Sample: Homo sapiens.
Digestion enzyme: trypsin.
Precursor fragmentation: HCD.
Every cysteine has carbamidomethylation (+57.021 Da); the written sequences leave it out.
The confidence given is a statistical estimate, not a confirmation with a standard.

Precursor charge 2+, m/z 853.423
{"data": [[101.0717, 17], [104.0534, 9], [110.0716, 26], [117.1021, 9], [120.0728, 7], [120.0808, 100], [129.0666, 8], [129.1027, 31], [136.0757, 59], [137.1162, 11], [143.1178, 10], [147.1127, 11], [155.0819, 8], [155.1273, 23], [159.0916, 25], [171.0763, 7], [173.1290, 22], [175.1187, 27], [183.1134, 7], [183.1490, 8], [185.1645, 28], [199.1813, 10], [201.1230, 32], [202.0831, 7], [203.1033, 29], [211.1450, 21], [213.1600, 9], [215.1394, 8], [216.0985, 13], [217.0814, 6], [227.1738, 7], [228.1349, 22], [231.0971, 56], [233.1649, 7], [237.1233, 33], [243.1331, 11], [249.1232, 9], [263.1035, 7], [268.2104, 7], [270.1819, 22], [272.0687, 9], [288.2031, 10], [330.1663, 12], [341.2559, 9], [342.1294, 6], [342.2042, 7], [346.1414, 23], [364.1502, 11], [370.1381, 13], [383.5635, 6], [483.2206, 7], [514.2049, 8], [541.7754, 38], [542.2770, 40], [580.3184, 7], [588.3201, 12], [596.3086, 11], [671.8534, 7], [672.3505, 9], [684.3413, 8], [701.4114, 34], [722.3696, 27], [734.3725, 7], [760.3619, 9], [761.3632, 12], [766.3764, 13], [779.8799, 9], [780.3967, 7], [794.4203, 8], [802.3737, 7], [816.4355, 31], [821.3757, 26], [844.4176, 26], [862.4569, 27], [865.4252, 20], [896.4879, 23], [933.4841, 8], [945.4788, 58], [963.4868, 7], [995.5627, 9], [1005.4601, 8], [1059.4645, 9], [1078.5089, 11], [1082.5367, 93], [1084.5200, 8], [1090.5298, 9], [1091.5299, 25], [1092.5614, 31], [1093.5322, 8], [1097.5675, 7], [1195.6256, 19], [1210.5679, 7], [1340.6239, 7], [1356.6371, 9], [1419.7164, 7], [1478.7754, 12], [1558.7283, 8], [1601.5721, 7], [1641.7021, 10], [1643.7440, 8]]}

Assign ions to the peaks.
y1	175.1187
y2	288.2031
y4	588.3201
y5	701.4114
y6	816.4355
y7	945.4788
y8	1082.5367
y8++	541.7754
y9	1195.6256
y10++	671.8534
y11++	722.3696
y12++	779.8799
b2	263.1035
b3	364.1502
b6	761.3632
b12++	766.3764
b3-H2O	346.1414
parent-H2O++	844.4176
immonium H	110.0716
immonium F	120.0808
immonium W	159.0916
y8++ 13C	542.2770
y10++ 13C	672.3505

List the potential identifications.
FN(deam)TFIHEDIWNIR
Estimated confidence: firm, 99%

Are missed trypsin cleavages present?
None.

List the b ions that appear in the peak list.
b2, b3, b6 and b12.